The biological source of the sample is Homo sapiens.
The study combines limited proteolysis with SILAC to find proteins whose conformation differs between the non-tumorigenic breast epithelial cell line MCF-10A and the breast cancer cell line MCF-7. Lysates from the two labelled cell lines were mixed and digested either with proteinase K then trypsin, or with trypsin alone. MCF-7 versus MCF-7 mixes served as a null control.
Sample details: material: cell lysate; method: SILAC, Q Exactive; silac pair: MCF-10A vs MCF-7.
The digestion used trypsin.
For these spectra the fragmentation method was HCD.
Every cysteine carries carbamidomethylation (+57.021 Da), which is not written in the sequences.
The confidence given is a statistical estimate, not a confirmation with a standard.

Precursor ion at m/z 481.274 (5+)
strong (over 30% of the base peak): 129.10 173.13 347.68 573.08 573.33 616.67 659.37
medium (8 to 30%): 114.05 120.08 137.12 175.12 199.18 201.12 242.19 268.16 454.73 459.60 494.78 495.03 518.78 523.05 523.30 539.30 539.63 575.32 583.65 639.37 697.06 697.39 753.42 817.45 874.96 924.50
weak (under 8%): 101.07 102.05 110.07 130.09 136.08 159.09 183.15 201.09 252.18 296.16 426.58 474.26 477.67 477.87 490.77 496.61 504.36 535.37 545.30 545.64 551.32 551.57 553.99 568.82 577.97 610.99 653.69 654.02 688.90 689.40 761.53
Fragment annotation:
y1+: 175.12
y5++: 347.68
y7++: 454.73
y8++: 518.78
y9++: 575.32
y10++: 639.37
y10+++: 426.58
y11++: 688.90
y11+++: 459.60
y12++: 753.42
y13++: 817.45
y13+++: 545.30
y14++: 874.96
y14+++: 583.65
y15++: 924.50
y15+++: 616.67
y16+++: 659.37
y17+++: 697.06
b1+: 114.05
b2+: 201.09
b3-H2O+: 296.16
precursor-H2O^5: 477.67
precursor-NH3^5: 477.87
int SL-CO: 173.13
int SL: 201.12
int LK: 242.19
imm Q: 101.07
imm E: 102.05
imm F: 120.08
y13+++ iso1: 545.64
y11++ iso1: 689.40
y17+++ iso1: 697.39
Potential peptides:
1) (ac)-ASLLKVDQEVKLKVDSFRER, confident
Modified residues: acetylation on the N-terminus; Cleavages seen: 15 of 19; From protein: Proteasome activator complex subunit 3 (PSME3, P61289); Position in protein: 2-21; Protein's organism: Homo sapiens; Stretches of unproven order: V14-D15, S16-E19